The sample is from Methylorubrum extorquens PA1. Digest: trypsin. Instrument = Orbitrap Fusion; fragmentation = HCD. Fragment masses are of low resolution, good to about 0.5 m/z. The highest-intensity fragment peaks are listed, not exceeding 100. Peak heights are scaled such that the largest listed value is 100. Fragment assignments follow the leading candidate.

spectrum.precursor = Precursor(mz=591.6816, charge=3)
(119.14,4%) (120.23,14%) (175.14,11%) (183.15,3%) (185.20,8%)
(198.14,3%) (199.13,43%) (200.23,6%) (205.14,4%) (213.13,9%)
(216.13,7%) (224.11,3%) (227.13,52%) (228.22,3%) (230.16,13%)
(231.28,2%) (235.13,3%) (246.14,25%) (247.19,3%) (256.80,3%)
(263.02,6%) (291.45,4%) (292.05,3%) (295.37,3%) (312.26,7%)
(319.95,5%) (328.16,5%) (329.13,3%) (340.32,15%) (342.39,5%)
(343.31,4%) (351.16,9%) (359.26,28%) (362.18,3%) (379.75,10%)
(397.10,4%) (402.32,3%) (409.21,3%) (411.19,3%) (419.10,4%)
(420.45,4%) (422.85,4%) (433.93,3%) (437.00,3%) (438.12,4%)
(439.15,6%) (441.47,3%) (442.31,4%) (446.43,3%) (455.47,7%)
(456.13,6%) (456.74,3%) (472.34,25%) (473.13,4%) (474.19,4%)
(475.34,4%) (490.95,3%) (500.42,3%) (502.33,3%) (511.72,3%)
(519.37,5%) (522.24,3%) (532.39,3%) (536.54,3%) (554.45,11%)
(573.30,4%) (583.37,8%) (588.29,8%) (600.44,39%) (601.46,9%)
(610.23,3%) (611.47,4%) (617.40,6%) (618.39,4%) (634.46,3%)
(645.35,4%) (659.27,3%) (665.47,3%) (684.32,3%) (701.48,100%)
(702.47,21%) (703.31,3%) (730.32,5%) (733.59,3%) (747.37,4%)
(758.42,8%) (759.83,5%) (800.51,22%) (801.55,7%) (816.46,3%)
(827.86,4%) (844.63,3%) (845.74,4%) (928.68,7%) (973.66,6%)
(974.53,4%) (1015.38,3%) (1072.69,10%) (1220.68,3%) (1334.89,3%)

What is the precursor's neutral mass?
1772.023 Da, the result of (m/z minus 1.00728) times 3.

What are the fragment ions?
mz,ion
175.14,y1 +R
246.14,y2 +A
359.26,y3 +I
472.34,y4 +L
600.44,y5 +Q
800.51,y7 +VT
928.68,y8 +Q
1334.89,y12
227.13,b2 +IL
340.32,b3 +I
554.45,b5 +VD
758.42,b7 +FG
379.75,b7²⁺
973.66,b9 +SQ
583.37,y5-NH3
199.13,a2
312.26,a3
351.16,y6²⁺ or b6²⁺
701.48,y6 or b6
1072.69,y10 or b10
120.23,Imm-F
601.46,y5 13C
801.55,y7 13C
974.53,b9 13C

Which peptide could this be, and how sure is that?
ILIVDFGSQVTQLIAR (confident)

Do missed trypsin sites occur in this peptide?
No missed sites.